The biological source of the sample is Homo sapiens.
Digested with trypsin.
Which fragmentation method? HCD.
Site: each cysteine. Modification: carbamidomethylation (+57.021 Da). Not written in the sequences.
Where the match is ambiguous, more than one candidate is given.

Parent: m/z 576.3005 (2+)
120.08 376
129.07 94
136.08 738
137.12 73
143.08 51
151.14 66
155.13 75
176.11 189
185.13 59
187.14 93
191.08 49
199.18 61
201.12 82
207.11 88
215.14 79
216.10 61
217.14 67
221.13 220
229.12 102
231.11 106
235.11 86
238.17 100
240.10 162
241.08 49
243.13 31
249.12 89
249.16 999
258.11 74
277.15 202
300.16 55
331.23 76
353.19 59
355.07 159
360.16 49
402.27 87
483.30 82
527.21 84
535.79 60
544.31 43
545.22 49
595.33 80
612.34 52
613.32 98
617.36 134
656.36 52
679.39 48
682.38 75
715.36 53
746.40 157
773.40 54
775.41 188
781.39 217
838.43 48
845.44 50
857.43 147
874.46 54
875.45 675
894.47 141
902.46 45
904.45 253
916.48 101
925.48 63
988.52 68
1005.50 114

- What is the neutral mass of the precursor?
  By the relation M = (m/z − 1.00728) × 2, M is 1150.586 Da.

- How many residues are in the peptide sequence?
  The peptide has 10 residues.

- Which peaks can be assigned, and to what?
  136.08 is imm. Y; 185.13 is internal AL; 201.12 is y2-NH3; 215.14 is internal IQ[+0.9840]-CO; 216.10 is internal SQ; 243.13 is internal IQ[+0.9840]; 249.16 is a2; 277.15 is b2; 331.23 is y3; 402.27 is y4; 617.36 is y6; 746.40 is y7; 857.43 is y8-H2O; 875.45 is y8; 988.52 is y9

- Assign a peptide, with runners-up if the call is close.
  YIQ[+0.9840]ESQALAK (0.99)

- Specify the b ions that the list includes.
  b2.

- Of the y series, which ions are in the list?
  y3, y4, y6, y7, y8 and y9.

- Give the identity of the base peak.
  The signal at m/z 249.16 corresponds to a2, namely the first 2 residues (YI), charge 1+, minus CO.

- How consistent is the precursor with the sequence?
  Compared with the calculated m/z (576.3008), the error amounts to -0.5 ppm.